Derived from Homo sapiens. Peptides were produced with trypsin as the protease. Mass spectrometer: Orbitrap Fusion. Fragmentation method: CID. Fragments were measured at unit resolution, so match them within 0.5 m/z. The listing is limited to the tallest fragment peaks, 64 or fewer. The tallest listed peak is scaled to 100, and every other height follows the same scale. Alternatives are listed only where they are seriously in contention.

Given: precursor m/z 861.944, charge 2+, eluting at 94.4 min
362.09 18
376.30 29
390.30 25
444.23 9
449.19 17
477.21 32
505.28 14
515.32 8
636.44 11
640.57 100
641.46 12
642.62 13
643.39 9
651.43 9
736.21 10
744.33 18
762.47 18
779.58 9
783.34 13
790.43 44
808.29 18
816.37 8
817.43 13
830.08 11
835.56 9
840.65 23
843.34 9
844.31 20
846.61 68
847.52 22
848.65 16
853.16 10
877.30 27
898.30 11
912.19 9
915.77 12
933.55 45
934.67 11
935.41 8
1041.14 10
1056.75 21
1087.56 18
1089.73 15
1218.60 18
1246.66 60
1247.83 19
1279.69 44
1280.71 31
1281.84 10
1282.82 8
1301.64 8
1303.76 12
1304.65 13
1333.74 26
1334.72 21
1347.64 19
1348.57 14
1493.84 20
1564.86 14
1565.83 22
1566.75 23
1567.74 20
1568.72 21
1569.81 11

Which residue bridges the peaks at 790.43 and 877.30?
Delta = 86.87; match: serine (S) (residue mass 87.03).

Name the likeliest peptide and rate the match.
1) [TMT6plex]-C[Carbamidomethyl]SPSESPLMEK[TMT6plex]: very high

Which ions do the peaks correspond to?
mz,ion
846.61,y5
1246.66,y9
933.55,y6
790.43,b5
477.21,b2
376.30,y1
877.30,b6
1333.74,y10
390.30,b1
847.52,y5 M+1
1334.72,y10 M+1
1347.64,b10
1247.83,y9 M+1
1218.60,b9
1087.56,b8
449.19,a2
505.28,y2
1348.57,b10 M+1
636.44,y3
934.67,y6 M+1
853.16,prec-H2O^2+

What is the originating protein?
Sodium-dependent phosphate transporter 1 (SLC20A1, Q8WUM9), residues 264 to 274.

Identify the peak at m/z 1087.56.
That peak, m/z 1087.56, is b8: the first 8 residues (CSPSESPL), charge 1+.

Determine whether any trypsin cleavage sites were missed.
Missed sites: 0.

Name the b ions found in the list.
b1, b2, b5, b6, b8, b9 and b10.